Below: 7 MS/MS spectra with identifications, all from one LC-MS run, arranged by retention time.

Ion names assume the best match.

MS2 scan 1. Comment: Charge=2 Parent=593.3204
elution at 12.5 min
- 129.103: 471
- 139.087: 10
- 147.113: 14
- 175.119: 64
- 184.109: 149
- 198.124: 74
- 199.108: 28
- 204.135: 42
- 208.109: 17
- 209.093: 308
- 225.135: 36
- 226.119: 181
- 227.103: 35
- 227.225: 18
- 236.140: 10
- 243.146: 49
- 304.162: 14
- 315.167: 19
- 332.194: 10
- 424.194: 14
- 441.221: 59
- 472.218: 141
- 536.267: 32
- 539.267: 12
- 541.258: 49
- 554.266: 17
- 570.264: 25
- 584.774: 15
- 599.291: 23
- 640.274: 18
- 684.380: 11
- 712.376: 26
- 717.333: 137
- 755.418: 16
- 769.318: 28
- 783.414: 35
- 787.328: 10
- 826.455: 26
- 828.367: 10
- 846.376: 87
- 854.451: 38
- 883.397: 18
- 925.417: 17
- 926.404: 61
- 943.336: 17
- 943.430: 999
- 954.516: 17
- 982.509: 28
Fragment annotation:
  147.11 y1+ +K
  204.14 y2+ +G
  332.19 y3+ +Q
  599.29 b6+
  712.38 b7+ +L
  783.41 b8+ +A
  854.45 b9+ +A
  982.51 b10+ +Q
  129.10 y1-H2O+
  315.17 y3-NH3+
  684.38 a7+
  755.42 a8+
  826.46 a9+
  954.52 a10+
Best candidate: RAEANGLAAQGK, fairly confident, 90%
Formula: C48H84N18O17
Monoisotopic mass: 1184.6262 Da

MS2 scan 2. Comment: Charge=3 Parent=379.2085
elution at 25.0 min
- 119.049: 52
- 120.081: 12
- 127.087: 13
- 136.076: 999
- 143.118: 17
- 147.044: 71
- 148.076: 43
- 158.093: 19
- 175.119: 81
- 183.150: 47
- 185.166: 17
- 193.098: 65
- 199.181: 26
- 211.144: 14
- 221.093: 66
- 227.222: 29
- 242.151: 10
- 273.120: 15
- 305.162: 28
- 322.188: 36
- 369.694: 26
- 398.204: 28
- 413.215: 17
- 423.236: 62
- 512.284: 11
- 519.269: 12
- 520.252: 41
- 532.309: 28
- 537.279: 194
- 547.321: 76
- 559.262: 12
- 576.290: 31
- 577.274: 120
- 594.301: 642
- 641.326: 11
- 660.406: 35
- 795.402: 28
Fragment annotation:
  413.22 y3+ +HEK
  512.28 y4+ +V
  641.33 y5+ +E
  369.69 y6++ +P
  795.40 y7+ +G
  398.20 y7++
  242.15 b3+ +AGI
Best candidate: AGIVGPEVHEK, fairly confident, 90%
Formula: C50H82N14O16
Monoisotopic mass: 1134.6033 Da

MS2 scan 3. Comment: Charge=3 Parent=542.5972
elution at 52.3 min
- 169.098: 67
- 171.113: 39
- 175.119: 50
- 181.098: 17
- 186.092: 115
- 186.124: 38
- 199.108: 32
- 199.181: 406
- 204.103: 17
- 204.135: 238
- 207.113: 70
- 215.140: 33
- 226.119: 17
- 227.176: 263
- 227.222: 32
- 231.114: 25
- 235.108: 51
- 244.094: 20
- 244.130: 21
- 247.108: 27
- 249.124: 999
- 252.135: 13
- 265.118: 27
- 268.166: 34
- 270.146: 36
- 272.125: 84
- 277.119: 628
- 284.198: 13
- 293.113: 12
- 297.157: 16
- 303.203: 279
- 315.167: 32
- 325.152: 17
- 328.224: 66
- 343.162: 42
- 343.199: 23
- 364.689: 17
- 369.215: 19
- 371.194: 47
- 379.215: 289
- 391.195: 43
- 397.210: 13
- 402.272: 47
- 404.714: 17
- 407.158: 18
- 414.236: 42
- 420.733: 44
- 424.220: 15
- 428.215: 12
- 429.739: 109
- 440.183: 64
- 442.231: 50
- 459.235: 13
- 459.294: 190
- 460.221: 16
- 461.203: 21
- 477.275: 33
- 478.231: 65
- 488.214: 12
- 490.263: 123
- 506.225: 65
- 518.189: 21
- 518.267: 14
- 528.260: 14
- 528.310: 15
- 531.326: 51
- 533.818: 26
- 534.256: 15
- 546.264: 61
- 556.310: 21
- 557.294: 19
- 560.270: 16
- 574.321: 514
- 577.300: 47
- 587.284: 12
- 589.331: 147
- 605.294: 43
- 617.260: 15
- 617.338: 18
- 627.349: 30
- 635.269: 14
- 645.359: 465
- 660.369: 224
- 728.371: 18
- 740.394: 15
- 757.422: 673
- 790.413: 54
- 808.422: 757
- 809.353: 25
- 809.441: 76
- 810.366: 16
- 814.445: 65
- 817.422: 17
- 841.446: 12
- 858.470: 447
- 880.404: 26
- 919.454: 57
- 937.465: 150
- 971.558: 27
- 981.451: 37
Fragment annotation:
  175.12 y1+ +R
  531.33 y5+
  660.37 y6+ +E
  880.40 y8+ +AC[+45.9877]
  981.45 y9+ +T
  459.24 b4+
  546.26 b5+ +S
  817.42 b8+ +VTA
  728.37 b7-H2O+
  364.69 b7-H2O++
  518.27 a5+
Best candidate: RSTNSVTAC[+45.9877]EGSVLR, fairly confident, 90%
Likely co-fragmented peptide: LITPAVVSER/2 at m/z 542.82, with b2+ 227.18, b3+ 328.22, y3+ 391.20, y4+ 490.26, y5+ 589.33, y7+ 757.42, y8+ 858.47, y9+ 971.56

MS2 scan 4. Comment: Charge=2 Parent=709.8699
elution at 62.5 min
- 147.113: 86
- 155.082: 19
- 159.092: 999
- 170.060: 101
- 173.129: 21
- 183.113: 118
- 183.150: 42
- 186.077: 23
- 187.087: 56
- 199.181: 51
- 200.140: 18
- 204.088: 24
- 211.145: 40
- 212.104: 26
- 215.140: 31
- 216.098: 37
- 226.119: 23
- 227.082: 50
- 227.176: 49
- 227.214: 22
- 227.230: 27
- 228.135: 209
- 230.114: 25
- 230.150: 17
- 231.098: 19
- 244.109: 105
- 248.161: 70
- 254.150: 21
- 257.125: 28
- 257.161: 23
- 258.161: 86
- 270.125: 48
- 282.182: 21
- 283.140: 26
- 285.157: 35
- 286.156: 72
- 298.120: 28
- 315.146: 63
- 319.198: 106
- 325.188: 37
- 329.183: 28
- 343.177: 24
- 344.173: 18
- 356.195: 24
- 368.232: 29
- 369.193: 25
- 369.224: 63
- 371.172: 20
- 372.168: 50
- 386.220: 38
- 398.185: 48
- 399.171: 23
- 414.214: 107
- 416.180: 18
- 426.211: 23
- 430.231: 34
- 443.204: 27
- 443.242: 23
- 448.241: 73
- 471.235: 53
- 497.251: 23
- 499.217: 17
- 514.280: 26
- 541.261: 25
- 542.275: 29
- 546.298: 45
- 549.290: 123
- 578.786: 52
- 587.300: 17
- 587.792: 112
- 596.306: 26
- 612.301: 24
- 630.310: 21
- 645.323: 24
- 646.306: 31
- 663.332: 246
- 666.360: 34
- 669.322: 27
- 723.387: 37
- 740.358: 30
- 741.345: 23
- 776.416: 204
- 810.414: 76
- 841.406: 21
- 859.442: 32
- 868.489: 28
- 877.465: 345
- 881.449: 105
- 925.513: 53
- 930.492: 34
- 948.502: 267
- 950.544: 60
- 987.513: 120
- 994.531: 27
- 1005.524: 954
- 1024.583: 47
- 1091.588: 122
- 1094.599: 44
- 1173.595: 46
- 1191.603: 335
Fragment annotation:
  147.11 y1+ +K
  248.16 y2+ +T
  319.20 y3+ +A
  448.24 y4+ +E
  549.29 y5+ +T
  663.33 y6+ +N
  776.42 y7+ +L
  877.47 y8+ +T
  948.50 y9+ +A
  1005.52 y10+ +G
  1191.60 y11+ +W
  596.31 y11++
  228.14 b3+ +GAV
  414.21 b4+ +W
  471.24 b5+ +G
  542.28 b6+ +A
  230.15 y2-H2O+
  430.23 y4-H2O+
  645.32 y6-H2O+
  646.31 y6-NH3+
  930.49 y9-H2O+
  987.51 y10-H2O+
  1173.60 y11-H2O+
  587.30 y11-H2O++
  587.79 y11-NH3++
  200.14 a3+
  386.22 a4+
  443.24 a5+
  514.28 a6+
  212.10 internal-GAT-H2O
  215.14 internal-TL
  216.10 internal-NT
  230.11 internal-GAT
  231.10 internal-TE
  244.11 internal-WG
  258.16 internal-VW-CO
  286.16 internal-VW
  315.15 internal-WGA
  329.18 internal-TLN
  343.18 internal-VWG
  416.18 internal-NTEA
  159.09 imm(W)
Best candidate: GAVWGATLNTEATK, confident, 99%
Formula: C62H99N17O21
Monoisotopic mass: 1417.7201 Da

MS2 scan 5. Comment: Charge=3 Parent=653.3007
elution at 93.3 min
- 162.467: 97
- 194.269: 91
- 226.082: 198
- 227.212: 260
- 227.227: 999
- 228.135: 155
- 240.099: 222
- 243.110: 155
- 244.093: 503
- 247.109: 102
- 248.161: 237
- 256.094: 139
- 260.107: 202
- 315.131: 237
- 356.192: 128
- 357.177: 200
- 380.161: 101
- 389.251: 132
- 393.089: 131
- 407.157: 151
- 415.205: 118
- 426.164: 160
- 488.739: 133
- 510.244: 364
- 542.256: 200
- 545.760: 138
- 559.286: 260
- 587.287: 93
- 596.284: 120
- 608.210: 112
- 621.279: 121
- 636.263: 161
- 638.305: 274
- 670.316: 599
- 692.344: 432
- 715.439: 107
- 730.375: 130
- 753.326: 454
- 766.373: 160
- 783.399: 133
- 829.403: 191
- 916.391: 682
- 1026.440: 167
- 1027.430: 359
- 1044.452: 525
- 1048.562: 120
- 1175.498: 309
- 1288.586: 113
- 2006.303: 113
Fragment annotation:
  248.16 y2+ +TK
  510.24 y4+ +C[+45.9877]L
  638.31 y5+ +Q
  753.33 y6+ +D
  916.39 y7+ +Y
  1044.45 y8+ +Q
  1175.50 y9+ +M
  1288.59 y10+ +L
  228.14 b2+ +IN
  357.18 b3+ +E
  542.26 b5+ +AN
  670.32 b6+ +Q
  783.40 b7+ +L
  247.11 y4-NH3++
  621.28 y5-NH3+
  1026.44 y8-H2O+
  1027.43 y8-NH3+
  766.37 b7-NH3+
  226.08 internal-NE-H2O
  243.11 internal-NQ
  244.09 internal-NE
  260.11 internal-MQ
  315.13 internal-NEA
  356.19 internal-NQL
  393.09 internal-DQC[+45.9877]
  407.16 internal-QYD
Best candidate: INEANQLMQYDQC[+45.9877]LTK, fairly confident, 90%

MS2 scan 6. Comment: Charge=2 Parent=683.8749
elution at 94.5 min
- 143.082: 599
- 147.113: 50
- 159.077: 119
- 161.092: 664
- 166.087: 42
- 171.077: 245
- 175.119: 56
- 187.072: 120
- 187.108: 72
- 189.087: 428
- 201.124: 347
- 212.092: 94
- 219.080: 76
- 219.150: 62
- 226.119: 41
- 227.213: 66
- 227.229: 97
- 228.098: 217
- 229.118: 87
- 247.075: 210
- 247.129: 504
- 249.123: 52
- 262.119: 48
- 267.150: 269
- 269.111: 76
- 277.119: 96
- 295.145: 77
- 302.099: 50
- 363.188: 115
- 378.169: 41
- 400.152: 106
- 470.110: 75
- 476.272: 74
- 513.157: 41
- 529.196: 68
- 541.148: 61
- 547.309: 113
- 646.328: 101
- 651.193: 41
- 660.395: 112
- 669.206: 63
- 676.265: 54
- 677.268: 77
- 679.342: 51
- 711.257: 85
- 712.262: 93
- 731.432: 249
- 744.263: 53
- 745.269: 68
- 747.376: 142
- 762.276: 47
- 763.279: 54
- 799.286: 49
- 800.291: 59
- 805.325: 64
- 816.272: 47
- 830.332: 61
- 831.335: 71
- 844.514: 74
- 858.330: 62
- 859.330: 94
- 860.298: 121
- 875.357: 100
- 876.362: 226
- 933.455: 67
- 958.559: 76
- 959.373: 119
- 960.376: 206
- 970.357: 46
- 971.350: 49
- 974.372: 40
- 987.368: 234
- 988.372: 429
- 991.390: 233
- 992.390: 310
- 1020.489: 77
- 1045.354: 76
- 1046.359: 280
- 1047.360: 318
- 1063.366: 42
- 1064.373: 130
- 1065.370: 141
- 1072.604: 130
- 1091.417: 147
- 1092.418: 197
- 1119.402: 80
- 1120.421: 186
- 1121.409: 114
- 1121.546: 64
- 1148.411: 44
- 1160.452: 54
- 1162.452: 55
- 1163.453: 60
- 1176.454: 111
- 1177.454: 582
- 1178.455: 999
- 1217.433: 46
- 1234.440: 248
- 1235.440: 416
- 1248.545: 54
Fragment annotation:
  147.11 y1+ +K
  363.19 y3+ +SE
  476.27 y4+ +L
  547.31 y5+ +A
  660.40 y6+ +L
  731.43 y7+ +A
  844.51 y8+ +L
  958.56 y9+ +N
  1072.60 y10+ +N
  295.15 b2+ +FF
  267.15 a2+
Best candidate: FFNNLALALSEK, fairly confident, 90%
Formula: C64H99N15O18
Monoisotopic mass: 1365.7293 Da

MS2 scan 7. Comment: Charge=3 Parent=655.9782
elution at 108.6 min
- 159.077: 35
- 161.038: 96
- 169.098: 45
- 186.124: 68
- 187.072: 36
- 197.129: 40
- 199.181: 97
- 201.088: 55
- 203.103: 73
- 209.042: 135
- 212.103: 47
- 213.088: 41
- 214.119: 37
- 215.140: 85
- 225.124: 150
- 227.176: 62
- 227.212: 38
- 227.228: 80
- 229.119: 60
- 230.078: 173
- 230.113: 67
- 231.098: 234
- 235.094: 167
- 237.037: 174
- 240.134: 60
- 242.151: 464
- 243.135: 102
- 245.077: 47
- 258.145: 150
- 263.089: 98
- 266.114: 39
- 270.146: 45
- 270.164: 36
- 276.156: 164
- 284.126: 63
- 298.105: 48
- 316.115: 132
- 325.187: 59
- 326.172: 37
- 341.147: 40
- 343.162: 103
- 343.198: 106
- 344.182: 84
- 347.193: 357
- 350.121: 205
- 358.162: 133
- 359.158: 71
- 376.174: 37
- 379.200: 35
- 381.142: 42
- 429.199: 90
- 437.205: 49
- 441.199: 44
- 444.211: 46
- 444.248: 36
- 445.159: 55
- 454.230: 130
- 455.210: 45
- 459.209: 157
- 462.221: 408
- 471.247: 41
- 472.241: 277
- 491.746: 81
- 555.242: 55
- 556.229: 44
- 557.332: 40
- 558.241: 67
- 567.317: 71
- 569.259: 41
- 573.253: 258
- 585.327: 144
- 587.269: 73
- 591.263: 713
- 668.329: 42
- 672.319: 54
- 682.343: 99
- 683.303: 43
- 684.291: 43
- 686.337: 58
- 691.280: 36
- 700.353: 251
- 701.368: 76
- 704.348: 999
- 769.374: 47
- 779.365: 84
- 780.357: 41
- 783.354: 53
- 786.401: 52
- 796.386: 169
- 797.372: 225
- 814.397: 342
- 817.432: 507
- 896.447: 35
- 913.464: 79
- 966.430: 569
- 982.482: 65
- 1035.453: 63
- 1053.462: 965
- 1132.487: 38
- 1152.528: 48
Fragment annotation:
  276.16 y2+ +EK
  347.19 y3+ +A
  462.22 y4+ +D
  591.26 y5+ +E
  704.35 y6+ +L
  817.43 y7+ +L
  966.43 y8+ +C[+45.9877]
  1053.46 y9+ +S
  1152.53 y10+ +V
  242.15 b2+ +IQ
  343.20 b3+ +T
  472.24 b4+ +E
  585.33 b5+ +L
  700.35 b6+ +D
  814.40 b7+ +N
  913.46 b8+ +V
  258.15 y2-H2O+
  444.21 y4-H2O+
  573.25 y5-H2O+
  686.34 y6-H2O+
  1035.45 y9-H2O+
  225.12 b2-NH3+
  325.19 b3-H2O+
  326.17 b3-NH3+
  454.23 b4-H2O+
  455.21 b4-NH3+
  567.32 b5-H2O+
  682.34 b6-H2O+
  796.39 b7-H2O+
  797.37 b7-NH3+
  982.48 b9-H2O+
  444.25 a4+
  557.33 a5+
  786.40 a7+
  159.08 internal-DA-CO
  186.12 internal-NV-CO
  187.07 internal-DA
  199.18 internal-LL-CO
  201.09 internal-AE
  203.10 internal-TE-CO
  209.04 internal-SC[+45.9877]-CO
  212.10 internal-QT-H2O
  213.09 internal-TE-H2O
  214.12 internal-NV
  215.14 internal-EL-CO
  227.18 internal-LL
  229.12 internal-LD
  230.08 internal-DN
  230.11 internal-QT
  231.10 internal-TE
  235.09 internal-C[+45.9877]L-CO
  237.04 internal-SC[+45.9877]
  243.14 internal-EL
  245.08 internal-ED
  263.09 internal-C[+45.9877]L
  298.11 internal-EDA-H2O
  316.12 internal-EDA
  341.15 internal-QTE-H2O
  343.16 internal-LDN
  344.18 internal-TEL
  350.12 internal-SC[+45.9877]L
  358.16 internal-ELD
  359.16 internal-QTE
  376.17 internal-C[+45.9877]LL
  429.20 internal-LEDA
  445.16 internal-EDAE
  459.21 internal-TELD
  471.25 internal-LLED
Best candidate: IQTELDNVSC[+45.9877]LLEDAEK, fairly confident, 90%

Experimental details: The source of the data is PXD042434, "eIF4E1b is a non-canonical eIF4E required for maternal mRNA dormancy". The biological material was derived from Danio rerio. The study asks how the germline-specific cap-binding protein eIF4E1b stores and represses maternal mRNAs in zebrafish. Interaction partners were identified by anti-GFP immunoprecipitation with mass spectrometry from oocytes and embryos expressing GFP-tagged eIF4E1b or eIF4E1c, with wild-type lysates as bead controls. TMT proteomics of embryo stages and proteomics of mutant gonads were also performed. Proteolysis: trypsin. MS2 fragmentation method: HCD.